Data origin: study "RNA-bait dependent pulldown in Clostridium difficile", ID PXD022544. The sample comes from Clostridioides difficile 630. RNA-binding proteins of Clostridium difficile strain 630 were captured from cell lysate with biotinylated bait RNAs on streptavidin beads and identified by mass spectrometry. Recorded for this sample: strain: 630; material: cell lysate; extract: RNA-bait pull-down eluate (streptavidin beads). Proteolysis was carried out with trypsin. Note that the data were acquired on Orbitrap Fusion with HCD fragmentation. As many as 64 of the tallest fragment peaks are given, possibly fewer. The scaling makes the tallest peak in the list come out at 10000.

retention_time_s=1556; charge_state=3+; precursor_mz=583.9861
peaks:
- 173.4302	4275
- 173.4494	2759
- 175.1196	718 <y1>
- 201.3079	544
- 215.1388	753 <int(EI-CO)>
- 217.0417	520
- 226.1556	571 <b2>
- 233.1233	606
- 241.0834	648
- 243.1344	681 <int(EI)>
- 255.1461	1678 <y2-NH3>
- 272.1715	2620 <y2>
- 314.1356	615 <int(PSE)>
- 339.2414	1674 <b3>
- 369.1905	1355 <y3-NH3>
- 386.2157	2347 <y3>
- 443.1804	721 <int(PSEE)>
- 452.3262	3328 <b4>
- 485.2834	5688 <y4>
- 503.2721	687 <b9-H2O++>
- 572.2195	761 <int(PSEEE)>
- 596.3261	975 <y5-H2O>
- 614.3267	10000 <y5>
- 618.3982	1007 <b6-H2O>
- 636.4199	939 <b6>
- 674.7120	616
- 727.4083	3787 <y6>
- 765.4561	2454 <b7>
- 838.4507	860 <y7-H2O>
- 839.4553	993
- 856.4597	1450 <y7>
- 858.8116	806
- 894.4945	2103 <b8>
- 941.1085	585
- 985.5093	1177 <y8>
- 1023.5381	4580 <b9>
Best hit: KPILPSEEEIEVNPR (99%)
Modifications: none; Formula: C77H128N20O26; Bond coverage: 12 of 14; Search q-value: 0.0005; Protein match: Ribosomal RNA small subunit methyltransferase H (rsmH, Q182Z2); Protein positions: 285-299